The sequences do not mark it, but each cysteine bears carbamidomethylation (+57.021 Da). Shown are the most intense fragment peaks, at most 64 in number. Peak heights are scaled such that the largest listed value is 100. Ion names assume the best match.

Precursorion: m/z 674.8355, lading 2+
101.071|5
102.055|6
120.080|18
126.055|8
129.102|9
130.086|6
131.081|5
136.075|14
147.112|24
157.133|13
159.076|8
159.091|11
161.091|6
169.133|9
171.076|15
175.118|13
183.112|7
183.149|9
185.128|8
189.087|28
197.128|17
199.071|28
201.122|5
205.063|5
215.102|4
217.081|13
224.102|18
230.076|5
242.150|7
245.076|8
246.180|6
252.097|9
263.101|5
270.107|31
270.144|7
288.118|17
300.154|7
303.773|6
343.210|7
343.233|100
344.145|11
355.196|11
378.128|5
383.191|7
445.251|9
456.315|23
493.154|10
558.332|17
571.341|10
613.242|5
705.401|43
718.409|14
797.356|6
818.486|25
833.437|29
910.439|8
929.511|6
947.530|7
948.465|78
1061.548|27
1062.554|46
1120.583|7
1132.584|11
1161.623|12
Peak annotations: {"y1 +K": 147.112, "y2 +V": 246.180, "y3 +P": 343.233, "y4 +L": 456.315, "y5 +D": 571.341, "y6 +F": 718.409, "y7 +D": 833.437, "y8 +D": 948.465, "y9 +L": 1061.548, "y10 +A": 1132.584, "b2 +ES": 217.081, "b3 +A": 288.118, "y1-H2O": 129.102, "y1-NH3": 130.086, "b2-H2O": 199.071, "b3-H2O": 270.107, "b4-H2O": 383.191, "b6-H2O": 613.242, "a1": 102.055, "a2": 189.087, "internal SA-CO": 131.081, "internal AL-CO": 157.133, "internal SA": 159.076, "internal PV-CO": 169.133, "internal AL": 185.128, "internal PV": 197.128, "internal DF": 263.101, "internal ALD": 300.154, "internal LDD": 344.145, "internal DDF": 378.128, "internal DDFD": 493.154, "immonium F": 120.080}
Peptide: ESALDDFDLPVK
Probability correct: 0.99
Molecular formula: C60H93N13O22
Calculated mass: 1347.6558 Da
Bond coverage: 10 of 11
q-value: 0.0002
Neutral mass: 1347.656 Da
Residues the ladder does not order: E1-S2

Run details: Organism: Actinia fragacea. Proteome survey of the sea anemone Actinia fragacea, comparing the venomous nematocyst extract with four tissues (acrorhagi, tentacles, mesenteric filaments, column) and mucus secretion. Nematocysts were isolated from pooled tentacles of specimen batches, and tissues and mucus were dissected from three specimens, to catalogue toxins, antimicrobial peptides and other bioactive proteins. Sample details: material: nematocysts; extract: SDT buffer protein extract, trypsin digest. Digestion protease: trypsin. Run on Q Exactive HF.